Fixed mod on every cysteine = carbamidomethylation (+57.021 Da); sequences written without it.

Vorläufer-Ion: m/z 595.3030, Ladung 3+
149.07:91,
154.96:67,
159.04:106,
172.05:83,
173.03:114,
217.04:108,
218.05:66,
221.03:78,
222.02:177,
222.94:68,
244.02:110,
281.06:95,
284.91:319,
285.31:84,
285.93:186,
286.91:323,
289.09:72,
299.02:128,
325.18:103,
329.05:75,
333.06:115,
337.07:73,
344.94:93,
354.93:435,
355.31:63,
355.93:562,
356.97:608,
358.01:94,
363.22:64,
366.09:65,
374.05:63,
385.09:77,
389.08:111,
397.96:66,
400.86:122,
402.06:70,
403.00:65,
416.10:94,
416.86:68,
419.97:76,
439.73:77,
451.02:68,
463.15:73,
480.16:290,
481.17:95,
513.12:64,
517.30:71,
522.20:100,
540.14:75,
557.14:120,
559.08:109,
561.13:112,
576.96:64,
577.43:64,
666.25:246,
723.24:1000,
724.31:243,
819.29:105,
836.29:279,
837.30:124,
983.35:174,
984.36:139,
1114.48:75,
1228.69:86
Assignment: GNVSQALMFLGWFASR
Probability correct: 99%
Modifications: none
Theoretical neutral mass: 1782.8876 Da
Precursor mass error: -0.2 ppm
Explained intensity: 39%
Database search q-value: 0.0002
From protein: OpcA protein (Tery_0685, Q118F2)
Taxon: Trichodesmium erythraeum
Residues whose order the peaks leave open: G1-N2, V3-A6, A14-R16
Assigned peaks: 154.96 is b2-NH3, 159.04 is Imm-W, 172.05 is b2, 244.02 is y2-H2O, 333.06 is y3, 463.15 is y4-NH3, 480.16 is y4, 481.17 is y4 isotope, 522.20 is b10-H2O(2+), 540.14 is b6-NH3, 557.14 is b6, 666.25 is y5, 723.24 is y6, 724.31 is y6 isotope, 819.29 is y7-NH3, 836.29 is y7, 837.30 is y7 isotope, 983.35 is y8, 984.36 is y8 isotope, 1114.48 is y9

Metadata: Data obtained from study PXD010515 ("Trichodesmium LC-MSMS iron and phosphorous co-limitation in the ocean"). The origin of the sample is Trichodesmium erythraeum IMS101. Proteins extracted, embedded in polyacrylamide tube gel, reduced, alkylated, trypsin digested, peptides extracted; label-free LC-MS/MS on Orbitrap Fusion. The sample: strain: IMS101. Proteolysis: trypsin. MS instrument: Orbitrap Fusion. Fragment tolerance: 0.5 m/z.